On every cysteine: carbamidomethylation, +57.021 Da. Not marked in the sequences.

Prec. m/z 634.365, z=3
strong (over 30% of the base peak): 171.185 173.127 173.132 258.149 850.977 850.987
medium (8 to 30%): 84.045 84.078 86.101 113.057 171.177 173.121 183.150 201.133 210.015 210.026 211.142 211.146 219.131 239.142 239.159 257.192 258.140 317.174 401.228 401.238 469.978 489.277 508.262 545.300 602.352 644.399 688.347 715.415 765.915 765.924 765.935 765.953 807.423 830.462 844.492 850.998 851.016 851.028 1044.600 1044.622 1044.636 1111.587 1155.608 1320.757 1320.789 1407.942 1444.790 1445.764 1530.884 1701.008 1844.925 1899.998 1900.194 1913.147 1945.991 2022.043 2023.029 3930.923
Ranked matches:
* TVGLPLFESLEILGREK	90%
Formula: C87H145N21O26; Calculated mass: 1900.0670 Da; Explained intensity: 19%; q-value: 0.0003; Source protein: Glutamate--tRNA ligase (gltX, A0A423V1W7); Measured neutral mass: 1900.073 Da; Stretches of unproven order: T1-V2, P5-E8, S9-L10, E11-I12, G14-K17
Fragment assignments:
- Imm-E-H2O, 84.045
- a2, 173.127
- b3, 258.149
- y4, 489.277
- y5, 602.352
- y13 2+, 765.935
- y7, 844.492
- y15 2+, 850.987
- y9, 1044.600

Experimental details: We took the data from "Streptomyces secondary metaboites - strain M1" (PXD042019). Species sampled: Streptomyces globisporus. Conditions of this sample: strain: M1 (rhizosphere isolate); material: mycelium (intracellular proteins); time: 3 days; extract: tryptic/Lys-C peptides of TCA-precipitated protein. Protease: trypsin. Measurements were performed with TripleTOF 5600 as the instrument.